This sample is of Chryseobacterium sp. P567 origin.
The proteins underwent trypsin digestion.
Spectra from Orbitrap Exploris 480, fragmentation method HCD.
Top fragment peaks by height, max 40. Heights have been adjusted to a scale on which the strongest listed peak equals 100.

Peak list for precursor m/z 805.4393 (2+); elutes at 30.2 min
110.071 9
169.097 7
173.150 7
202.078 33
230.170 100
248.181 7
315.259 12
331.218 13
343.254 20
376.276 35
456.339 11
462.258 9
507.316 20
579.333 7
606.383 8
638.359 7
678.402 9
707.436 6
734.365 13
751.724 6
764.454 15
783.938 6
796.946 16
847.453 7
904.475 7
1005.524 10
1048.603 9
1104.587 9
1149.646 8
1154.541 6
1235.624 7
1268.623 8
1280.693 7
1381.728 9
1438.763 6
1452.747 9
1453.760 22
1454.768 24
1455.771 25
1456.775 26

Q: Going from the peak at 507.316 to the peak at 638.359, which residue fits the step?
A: Here the gap is 131.043, a match for methionine (M) with its residue mass of 131.040.

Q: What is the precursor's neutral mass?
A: The calculation (m/z − 1.00728) × 2 returns 1608.864 Da.

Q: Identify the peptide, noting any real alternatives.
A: [TMT6plex]-IIAQSDDMMK[TMT6plex]
Assignment confidence: firm

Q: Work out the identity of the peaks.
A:
230.170  cleaved tag
376.276  y1
507.316  y2
343.254  b1
315.259  a1
456.339  b2
638.359  y3
1154.541  y8

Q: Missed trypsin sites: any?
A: No missed cleavages.

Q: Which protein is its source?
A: Glycosyltransferase (EU348_15770, A0A411DQD9, Chryseobacterium indologenes), residues 137 to 146.

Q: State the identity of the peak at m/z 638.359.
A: The annotation at m/z 638.359 is y3, which stands for the last 3 residues (MMK), charge 1+.

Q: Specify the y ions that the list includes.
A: y1, y2, y3 and y8.